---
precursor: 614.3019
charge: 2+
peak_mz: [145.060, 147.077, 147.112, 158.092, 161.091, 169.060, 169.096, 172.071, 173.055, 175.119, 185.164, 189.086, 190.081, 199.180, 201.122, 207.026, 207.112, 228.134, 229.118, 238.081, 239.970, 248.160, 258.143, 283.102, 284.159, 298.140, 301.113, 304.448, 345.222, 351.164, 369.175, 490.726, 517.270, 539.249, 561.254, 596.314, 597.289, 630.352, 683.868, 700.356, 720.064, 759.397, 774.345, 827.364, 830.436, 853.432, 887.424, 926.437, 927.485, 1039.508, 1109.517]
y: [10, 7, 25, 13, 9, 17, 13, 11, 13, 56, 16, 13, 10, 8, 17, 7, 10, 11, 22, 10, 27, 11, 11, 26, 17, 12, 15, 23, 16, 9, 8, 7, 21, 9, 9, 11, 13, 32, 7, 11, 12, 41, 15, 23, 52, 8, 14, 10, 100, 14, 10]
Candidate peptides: {"EGNPAEINVER": 0.99}
Elemental formula: C50H82N16O20 | Mass error: +0.1 ppm | Explained intensity: 51% | Cleavages seen: 6 of 10 | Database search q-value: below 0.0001 | Source protein: Serrate RNA effector molecule homolog (SRRT, Q9BXP5) | Location: 591-601
Matched peaks: y1-NH3 = 158.092; b2-H2O = 169.060; int(PA) = 169.096; int(GN) = 172.071; y1 = 175.119; int(VE-CO) = 201.122; int(IN) = 228.134; int(VE) = 229.118; b3-H2O = 283.102; int(PAE) = 298.140; b3 = 301.113; y4 = 517.270; y5 = 630.352; y6 = 759.397; y7 = 830.436; y8 = 927.485

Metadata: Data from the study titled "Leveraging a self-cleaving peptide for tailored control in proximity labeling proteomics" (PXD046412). Sample from Homo sapiens. Experimental condition: material: cells; extract: streptavidin pull-down of biotinylated proteins. Enzyme used for proteolysis: trypsin. Spectra from Q Exactive HF. Fragment m/z values are singly charged equivalents where a charge could be assigned, and as recorded otherwise.